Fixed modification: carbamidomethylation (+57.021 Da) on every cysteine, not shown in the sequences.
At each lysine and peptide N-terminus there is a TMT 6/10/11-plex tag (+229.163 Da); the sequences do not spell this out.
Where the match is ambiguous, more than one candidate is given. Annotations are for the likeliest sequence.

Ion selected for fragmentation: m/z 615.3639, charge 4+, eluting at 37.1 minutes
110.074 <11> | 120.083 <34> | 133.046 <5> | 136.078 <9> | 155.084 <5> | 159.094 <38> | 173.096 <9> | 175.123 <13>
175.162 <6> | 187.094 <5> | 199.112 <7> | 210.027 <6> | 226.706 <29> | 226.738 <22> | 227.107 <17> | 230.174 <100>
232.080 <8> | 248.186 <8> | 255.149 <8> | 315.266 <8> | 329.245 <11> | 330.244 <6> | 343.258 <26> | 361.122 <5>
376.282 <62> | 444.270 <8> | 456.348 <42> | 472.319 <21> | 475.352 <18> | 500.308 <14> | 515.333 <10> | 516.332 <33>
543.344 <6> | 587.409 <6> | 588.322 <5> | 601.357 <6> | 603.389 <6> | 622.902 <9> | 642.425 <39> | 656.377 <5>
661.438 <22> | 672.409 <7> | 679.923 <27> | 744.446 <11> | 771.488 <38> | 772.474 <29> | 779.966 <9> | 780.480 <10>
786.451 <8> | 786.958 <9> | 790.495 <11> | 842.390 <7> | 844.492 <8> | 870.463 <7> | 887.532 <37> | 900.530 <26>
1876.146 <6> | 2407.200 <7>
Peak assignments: y1 +K (376.282), y2 +V (475.352), y3 +W (661.438), y4 +E (790.495), y5 +P (887.532), y5++ (444.270), y6++ +K (622.902), y7++ +N (679.923), y8++ +E (744.446), y9++ +A (779.966), y10++ +E (844.492), b1 +L (343.258), b2 +L (456.348), b3 +W (642.425), b4 +E (771.488), b5 +E (900.530), b9++ (786.451), y4-H2O (772.474), a1 (315.266), internal-PE-CO (199.112), internal-PE (227.107), internal-NK (472.319), internal-ENK (601.357), internal-AENK (672.409), W immonium (159.094), tag ion (230.174), y9++ isotope (780.480), b9++ isotope (786.958)
Likeliest peptide: LLWEEAENKPEWVK
Confidence: 0.99
Modifications: only the fixed ones
Molecular formula: C107[13C]12H183N22[15N]3O30
Calculated monoisotopic mass: 2457.3876 Da
Share of listed intensity explained: 68%
Neutral mass: 2457.426 Da

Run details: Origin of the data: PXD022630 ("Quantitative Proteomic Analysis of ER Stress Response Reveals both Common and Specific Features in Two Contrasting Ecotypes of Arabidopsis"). The sample under study is from Arabidopsis thaliana. Sample conditions: material: whole seedlings. Proteins were proteolysed with trypsin. Acquired on Q Exactive with HCD.